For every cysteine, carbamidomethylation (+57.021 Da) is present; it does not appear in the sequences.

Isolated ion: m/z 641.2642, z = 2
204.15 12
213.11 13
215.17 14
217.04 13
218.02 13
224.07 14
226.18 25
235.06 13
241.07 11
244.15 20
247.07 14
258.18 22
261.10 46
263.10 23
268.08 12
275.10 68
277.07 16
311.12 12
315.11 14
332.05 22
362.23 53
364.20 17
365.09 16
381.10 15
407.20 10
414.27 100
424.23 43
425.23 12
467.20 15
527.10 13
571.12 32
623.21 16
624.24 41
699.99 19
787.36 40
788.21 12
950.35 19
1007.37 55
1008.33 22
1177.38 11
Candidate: NCGYSEFYNK [high, 99%]
Monoisotopic mass: 1280.5132 Da; Precursor mass error: +0.5 ppm; Explained intensity: 45%; Bond coverage: 6 of 9; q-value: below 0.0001; Source protein: Uncharacterized protein YpzJ (ypzJ, C0H447); Neutral mass: 1280.514 Da
Matched peaks:
204.15 12 unassigned
213.11 13 unassigned
215.17 14 unassigned
217.04 13 unassigned
218.02 13 unassigned
224.07 14 unassigned
226.18 25 unassigned
235.06 13 unassigned
241.07 11 unassigned
244.15 20 y2-NH3
247.07 14 a2
258.18 22 unassigned
261.10 46 y2
263.10 23 unassigned
268.08 12 unassigned
275.10 68 b2
277.07 16 unassigned
311.12 12 unassigned
315.11 14 b3-NH3
332.05 22 b3
362.23 53 unassigned
364.20 17 unassigned
365.09 16 unassigned
381.10 15 unassigned
407.20 10 y3-NH3
414.27 100 unassigned
424.23 43 y3
425.23 12 y3 13C
467.20 15 unassigned
527.10 13 unassigned
571.12 32 y4
623.21 16 unassigned
624.24 41 unassigned
699.99 19 unassigned
787.36 40 y6
788.21 12 y6 13C
950.35 19 y7
1007.37 55 y8
1008.33 22 y8 13C
1177.38 11 unassigned

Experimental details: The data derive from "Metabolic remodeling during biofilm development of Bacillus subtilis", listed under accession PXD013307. Species sampled: Bacillus subtilis subsp. subtilis NCIB 3610 = ATCC 6051 = DSM 10. Experimental condition: strain: NCIB 3610; material: pellicle biofilm cells; time: 28 h. The sample was digested using trypsin. Frag. method: HCD. Expect fragment mass errors of up to 0.5 m/z.